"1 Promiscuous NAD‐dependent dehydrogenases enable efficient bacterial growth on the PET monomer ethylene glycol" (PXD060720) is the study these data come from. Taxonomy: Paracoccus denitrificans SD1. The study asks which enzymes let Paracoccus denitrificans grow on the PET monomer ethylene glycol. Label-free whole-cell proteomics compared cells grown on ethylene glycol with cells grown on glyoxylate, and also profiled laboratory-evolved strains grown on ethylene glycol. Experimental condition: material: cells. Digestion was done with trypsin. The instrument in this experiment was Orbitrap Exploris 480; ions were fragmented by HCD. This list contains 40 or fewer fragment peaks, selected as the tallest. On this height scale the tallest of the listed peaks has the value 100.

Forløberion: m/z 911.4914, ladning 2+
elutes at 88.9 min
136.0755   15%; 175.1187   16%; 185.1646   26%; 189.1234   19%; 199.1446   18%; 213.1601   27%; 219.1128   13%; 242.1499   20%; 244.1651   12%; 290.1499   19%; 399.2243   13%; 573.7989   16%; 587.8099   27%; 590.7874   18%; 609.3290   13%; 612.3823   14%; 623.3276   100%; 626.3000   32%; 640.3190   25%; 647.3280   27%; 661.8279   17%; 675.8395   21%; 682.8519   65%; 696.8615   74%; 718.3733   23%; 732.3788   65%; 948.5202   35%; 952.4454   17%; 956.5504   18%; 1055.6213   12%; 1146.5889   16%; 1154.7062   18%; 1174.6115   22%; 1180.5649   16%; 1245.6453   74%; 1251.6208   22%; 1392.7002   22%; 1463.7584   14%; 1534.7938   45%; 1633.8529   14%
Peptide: VLADLAVHEPEAFAAVVA
Assignment confidence: secure
Modified residues: none; Observed mass: 1820.968 Da; Specificity: one end was not made by the enzyme; Order taken from the database: V1-L2, A3-D4, L5-E9, P10-E11, V17-A18
Assigned peaks:
136.0755   15% = ?; 175.1187   16% = ?; 185.1646   26% = a2; 189.1234   19% = y2; 199.1446   18% = internal-VV; 213.1601   27% = b2; 219.1128   13% = internal-AF; 242.1499   20% = internal-AAV; 244.1651   12% = ?; 290.1499   19% = internal-AFA; 399.2243   13% = b4; 573.7989   16% = ?; 587.8099   27% = b11(2+); 590.7874   18% = ?; 609.3290   13% = ?; 612.3823   14% = ?; 623.3276   100% = b12(2+); 626.3000   32% = ?; 640.3190   25% = ?; 647.3280   27% = ?; 661.8279   17% = ?; 675.8395   21% = ?; 682.8519   65% = ?; 696.8615   74% = b13(2+); 718.3733   23% = ?; 732.3788   65% = b14(2+); 948.5202   35% = b9; 952.4454   17% = ?; 956.5504   18% = ?; 1055.6213   12% = ?; 1146.5889   16% = ?; 1154.7062   18% = ?; 1174.6115   22% = b11; 1180.5649   16% = ?; 1245.6453   74% = b12; 1251.6208   22% = ?; 1392.7002   22% = ?; 1463.7584   14% = b14; 1534.7938   45% = b15; 1633.8529   14% = b16